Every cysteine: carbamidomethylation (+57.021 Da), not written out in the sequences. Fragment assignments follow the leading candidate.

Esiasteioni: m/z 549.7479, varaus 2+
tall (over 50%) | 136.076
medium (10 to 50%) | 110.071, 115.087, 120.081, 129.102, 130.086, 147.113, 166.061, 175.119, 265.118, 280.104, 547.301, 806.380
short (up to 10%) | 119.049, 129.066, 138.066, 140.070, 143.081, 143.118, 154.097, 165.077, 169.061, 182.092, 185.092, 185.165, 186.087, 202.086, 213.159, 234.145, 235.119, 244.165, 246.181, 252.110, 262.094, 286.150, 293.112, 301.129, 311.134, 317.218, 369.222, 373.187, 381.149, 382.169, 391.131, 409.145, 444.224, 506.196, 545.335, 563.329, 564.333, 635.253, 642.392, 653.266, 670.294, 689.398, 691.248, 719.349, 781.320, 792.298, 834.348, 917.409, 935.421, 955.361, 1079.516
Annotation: 175.119 y1 +R, 547.301 y4 +MLQ, 719.349 y6 +GD, 806.380 y7 +S, 935.421 y8 +E, 293.112 b2 +YE, 286.150 y2-NH3, 917.409 y8-H2O, 265.118 a2, 373.187 internal MLQ, 136.076 Y immonium
Best match: YESGDMLQR
How sure: very strong, 99%
Next best: none in contention
Chemical formula: C45H71N13O17S | Theoretical neutral mass: 1097.4812 Da | Precursor mass error: +0.1 ppm | Intensity explained: 36% | Bonds covered: 5 of 8 | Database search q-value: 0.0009 | From protein: SFRICE_036607 (LOC118282057, A0A2H1X3E5) | Protein positions: 69-77 | Species: Spodoptera frugiperda | Order not shown by the fragments: G4-D5, M6-Q8

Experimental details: Species in the dataset: Spodoptera frugiperda and Trichoplusia ni. The sample: strain: Sf21; material: cells; extract: tryptic peptides, high pH reversed-phase prefractionated; method: MaxQuant Andromeda peak list, HCD FTMS. Protein digestion was performed with trypsin. Fragment peaks have been charge-reduced to 1+ wherever their charge could be determined.